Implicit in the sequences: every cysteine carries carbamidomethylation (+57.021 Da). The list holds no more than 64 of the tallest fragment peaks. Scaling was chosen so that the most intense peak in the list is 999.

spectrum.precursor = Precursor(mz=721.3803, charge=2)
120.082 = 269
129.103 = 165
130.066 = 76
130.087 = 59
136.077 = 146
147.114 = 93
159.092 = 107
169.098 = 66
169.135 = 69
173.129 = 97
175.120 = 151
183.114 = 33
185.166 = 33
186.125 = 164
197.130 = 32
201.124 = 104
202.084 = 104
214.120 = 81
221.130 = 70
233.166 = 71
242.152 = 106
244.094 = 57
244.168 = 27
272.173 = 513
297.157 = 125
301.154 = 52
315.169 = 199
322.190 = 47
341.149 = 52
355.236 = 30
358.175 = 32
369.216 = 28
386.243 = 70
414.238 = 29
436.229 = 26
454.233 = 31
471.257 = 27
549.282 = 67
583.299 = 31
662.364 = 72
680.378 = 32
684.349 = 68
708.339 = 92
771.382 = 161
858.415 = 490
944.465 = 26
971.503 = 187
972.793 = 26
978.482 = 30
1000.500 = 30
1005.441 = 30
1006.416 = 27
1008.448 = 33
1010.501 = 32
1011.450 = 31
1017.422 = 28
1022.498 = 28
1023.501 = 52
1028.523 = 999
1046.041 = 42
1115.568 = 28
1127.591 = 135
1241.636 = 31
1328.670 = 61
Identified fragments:
120.082	F immonium
173.129	a2
175.120	y1
183.114	b2-H2O
186.125	int NV-CO
201.124	b2
202.084	int SN
214.120	int NV
297.157	b3-H2O
301.154	int SNV
315.169	b3
322.190	y2
358.175	int SNVG
386.243	a4
414.238	b4
436.229	y3
454.233	b5-NH3
471.257	b5
583.299	y4
684.349	y5
771.382	y6
858.415	y7
971.503	y8
1010.501	y9-H2O
1028.523	y9
1127.591	y10
1241.636	y11
1328.670	y12
Best match: ISNVGLSSTFNFR (very strong, 99%)
PTMs: none
Elemental formula: C64H100N18O20
Precursor mass error: +6.9 ppm
Intensity explained: 61%
Neutral mass: 1440.746 Da
Order not fixed by the main ion series: none

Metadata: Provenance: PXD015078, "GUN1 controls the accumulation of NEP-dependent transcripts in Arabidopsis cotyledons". organism=Arabidopsis thaliana. The sample: strain: Col-0; genotype: wild type; material: seedlings (cotyledons); treatment: lincomycin; time: 6 days after sowing; extract: soluble protein fraction. Protease: trypsin. Instrument = Q Exactive.